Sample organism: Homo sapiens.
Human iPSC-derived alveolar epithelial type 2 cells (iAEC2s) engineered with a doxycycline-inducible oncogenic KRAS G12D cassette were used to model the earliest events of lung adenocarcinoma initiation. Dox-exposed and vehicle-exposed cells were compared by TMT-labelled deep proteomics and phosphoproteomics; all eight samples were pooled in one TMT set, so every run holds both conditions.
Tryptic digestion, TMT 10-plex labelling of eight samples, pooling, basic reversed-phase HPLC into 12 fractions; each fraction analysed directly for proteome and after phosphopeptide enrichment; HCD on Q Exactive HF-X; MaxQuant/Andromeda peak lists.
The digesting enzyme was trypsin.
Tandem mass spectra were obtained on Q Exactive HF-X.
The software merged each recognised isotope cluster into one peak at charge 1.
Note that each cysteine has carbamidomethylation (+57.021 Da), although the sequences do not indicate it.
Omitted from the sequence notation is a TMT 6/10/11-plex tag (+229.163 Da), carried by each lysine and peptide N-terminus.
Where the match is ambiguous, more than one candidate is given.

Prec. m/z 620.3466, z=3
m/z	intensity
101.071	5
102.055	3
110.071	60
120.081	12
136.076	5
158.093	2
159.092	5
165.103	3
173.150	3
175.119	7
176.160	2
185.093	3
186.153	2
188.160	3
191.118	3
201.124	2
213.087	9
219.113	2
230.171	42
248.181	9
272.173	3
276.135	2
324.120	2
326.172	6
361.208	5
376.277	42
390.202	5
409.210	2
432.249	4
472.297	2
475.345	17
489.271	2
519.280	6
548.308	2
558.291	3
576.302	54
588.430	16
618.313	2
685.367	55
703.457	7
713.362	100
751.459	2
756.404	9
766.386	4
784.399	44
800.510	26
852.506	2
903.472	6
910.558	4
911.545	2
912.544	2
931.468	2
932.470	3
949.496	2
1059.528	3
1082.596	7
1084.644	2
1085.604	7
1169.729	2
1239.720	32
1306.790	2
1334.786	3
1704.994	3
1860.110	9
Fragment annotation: 376.28 = y1, 475.35 = y2, 588.43 = y3, 703.46 = y4, 800.51 = y5, 361.21 = b1, 432.25 = b2, 519.28 = b3, 576.30 = b4, 713.36 = b5, 784.40 = b6, 931.47 = b7, 1059.53 = b8, 910.56 = y6-H2O, 911.55 = y6-NH3, 558.29 = b4-H2O, 766.39 = b6-H2O, 548.31 = a4, 685.37 = a5, 756.40 = a6, 903.47 = a7, 185.09 = internal-PD-CO, 191.12 = internal-AF-CO, 213.09 = internal-PD, 219.11 = internal-AF, 276.14 = internal-FQ, 326.17 = internal-PDL, 101.07 = Q immonium, 110.07 = H immonium, 120.08 = F immonium, 230.17 = intact tag, 932.47 = b7 iso1
Best candidate: MASGHAFQPDLVK (prob. 0.99)
Modifications: only the fixed ones
Formula: C78[13C]8H137N19[15N]2O22S
Intensity explained: 80%
Measured neutral mass: 1858.018 Da
Residues whose order the peaks leave open: none